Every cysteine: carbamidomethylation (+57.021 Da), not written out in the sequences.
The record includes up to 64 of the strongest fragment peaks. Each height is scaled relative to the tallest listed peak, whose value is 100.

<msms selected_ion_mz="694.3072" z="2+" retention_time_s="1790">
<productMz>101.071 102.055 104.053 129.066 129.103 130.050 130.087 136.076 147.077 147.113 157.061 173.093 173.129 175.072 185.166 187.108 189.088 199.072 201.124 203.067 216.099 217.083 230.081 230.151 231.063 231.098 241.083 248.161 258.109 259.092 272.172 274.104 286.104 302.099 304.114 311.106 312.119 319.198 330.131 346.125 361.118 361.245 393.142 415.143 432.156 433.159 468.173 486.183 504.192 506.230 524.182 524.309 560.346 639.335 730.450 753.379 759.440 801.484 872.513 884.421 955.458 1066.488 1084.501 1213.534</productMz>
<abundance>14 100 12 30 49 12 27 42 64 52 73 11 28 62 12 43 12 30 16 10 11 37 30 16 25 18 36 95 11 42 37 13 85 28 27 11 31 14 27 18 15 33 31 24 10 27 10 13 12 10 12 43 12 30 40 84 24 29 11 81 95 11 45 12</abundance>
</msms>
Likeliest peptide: SSEEAMNDYITK (very strong)
Modified residues: none
Monoisotopic mass: 1386.5973 Da
Backbone bonds with an ion: 10 of 11
Protein match: Acyl-CoA-binding domain-containing protein 6 (ACBP6, P57752)
Residues: 67-78
Neutral mass: 1386.600 Da
Residues whose order the peaks leave open: none
Ions assigned: 147.113 [y1], 248.161 [y2], 361.245 [y3], 524.309 [y4], 639.335 [y5], 753.379 [y6], 884.421 [y7], 955.458 [y8], 1084.501 [y9], 1213.534 [y10], 175.072 [b2], 304.114 [b3], 433.159 [b4], 504.192 [b5], 129.103 [y1-H2O], 130.087 [y1-NH3], 230.151 [y2-H2O], 1066.488 [y9-H2O], 157.061 [b2-H2O], 286.104 [b3-H2O], 415.143 [b4-H2O], 486.183 [b5-H2O], 147.077 [a2], 189.088 [int. SE-CO], 199.072 [int. SE-H2O], 217.083 [int. SE], 231.098 [int. EE-CO], 241.083 [int. EE-H2O], 259.092 [int. EE], 312.119 [int. EEA-H2O], 330.131 [int. EEA], 346.125 [int. SEE], 361.118 [int. MND], 393.142 [int. NDY], 432.156 [int. AMND], 524.182 [int. MNDY], 102.055 [imm E], 104.053 [imm M], 136.076 [imm Y]

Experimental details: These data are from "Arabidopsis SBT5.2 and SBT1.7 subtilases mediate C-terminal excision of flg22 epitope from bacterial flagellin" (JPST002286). Sample details: organism: Arabidopsis thaliana; strain: Columbia; material: submerged culture medium; genotype: wild type; medium: B5 liquid medium with 1% sucrose; extract: Lys-C/trypsin digest. Peptides were produced with trypsin as the protease. MS2 spectra: HCD, acquired on Q Exactive.